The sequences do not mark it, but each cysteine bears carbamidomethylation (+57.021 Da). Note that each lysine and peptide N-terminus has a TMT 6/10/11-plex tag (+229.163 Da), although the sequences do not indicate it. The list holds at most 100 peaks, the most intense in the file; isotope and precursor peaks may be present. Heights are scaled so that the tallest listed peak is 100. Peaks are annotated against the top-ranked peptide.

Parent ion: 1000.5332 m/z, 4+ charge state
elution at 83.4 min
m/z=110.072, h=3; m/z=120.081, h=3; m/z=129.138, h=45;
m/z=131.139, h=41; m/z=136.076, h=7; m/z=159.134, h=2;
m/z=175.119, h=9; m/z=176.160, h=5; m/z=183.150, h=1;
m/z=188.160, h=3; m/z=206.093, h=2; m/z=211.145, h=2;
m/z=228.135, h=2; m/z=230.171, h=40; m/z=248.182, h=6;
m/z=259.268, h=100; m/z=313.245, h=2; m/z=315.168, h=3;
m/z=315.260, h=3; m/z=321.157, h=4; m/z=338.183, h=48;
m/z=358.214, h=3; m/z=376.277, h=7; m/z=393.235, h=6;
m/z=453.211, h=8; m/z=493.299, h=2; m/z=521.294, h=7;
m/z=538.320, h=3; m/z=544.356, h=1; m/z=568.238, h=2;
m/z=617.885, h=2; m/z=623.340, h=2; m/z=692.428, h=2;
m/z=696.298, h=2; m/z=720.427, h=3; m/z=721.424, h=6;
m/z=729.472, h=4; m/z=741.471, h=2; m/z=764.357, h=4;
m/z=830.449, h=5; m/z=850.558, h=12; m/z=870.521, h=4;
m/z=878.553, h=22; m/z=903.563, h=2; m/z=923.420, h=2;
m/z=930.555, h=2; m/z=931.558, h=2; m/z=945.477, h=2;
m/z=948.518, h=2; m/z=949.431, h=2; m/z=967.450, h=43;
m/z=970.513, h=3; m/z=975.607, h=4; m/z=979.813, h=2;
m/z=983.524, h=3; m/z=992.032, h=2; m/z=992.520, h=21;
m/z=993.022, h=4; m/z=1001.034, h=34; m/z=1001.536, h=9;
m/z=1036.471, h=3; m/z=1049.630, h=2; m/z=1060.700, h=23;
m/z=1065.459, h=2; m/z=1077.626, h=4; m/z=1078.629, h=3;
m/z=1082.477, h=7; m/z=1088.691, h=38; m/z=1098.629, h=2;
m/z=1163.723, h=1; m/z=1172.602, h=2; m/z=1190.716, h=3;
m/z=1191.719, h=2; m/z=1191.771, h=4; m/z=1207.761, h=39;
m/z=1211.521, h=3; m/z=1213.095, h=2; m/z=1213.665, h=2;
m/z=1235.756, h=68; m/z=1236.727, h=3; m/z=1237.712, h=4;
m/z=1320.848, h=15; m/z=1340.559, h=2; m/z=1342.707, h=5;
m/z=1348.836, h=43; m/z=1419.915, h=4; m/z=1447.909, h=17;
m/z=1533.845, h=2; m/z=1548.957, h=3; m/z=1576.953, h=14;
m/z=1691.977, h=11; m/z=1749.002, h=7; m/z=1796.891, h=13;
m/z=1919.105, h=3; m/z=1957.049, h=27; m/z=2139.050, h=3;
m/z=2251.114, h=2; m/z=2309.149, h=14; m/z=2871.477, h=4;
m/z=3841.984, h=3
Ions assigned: {"120.081": "F immonium", "129.138": "reporter ion", "131.139": "reporter ion", "136.076": "Y immonium", "175.119": "y1", "183.150": "int. PL-CO", "211.145": "int. PL", "228.135": "int. GLG", "230.171": "tag ion", "321.157": "y2-NH3", "338.183": "y2", "358.214": "int. PLF", "393.235": "b1", "453.211": "y3", "493.299": "a2", "521.294": "b2", "568.238": "y4", "696.298": "y5", "850.558": "a3", "878.553": "b3", "949.431": "y8-H2O", "967.450": "y8", "975.607": "b4", "1060.700": "a5", "1065.459": "y9-NH3", "1082.477": "y9", "1088.691": "b5", "1207.761": "a6", "1211.521": "y10", "1235.756": "b6", "1320.848": "a7", "1340.559": "y11", "1348.836": "b7", "1419.915": "a8", "1447.909": "b8", "1548.957": "a9", "1576.953": "b9", "1796.891": "y13", "2139.050": "y17", "2309.149": "y19"}
Suggested sequence: YQKPLFIVENGLGAVDKVEEDGTIQDDYR
Probability correct: 90%
Calculated mass: 3998.1245 Da; Precursor error: -5.2 ppm; Explained intensity: 63%; Bond coverage: 21 of 28; Protein match: Aryl-phospho-beta-D-glucosidase BglH (bglH, P40740); Location: 360-388

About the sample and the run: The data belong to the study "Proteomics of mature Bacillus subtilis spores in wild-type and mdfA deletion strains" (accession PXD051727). Sample: Bacillus subtilis PY79. Experimental condition: strain: PY79; material: mature spores; extract: high pH reversed-phase peptide fraction; fraction: 4. The digesting enzyme was trypsin. Tandem mass spectra were obtained on Orbitrap Fusion.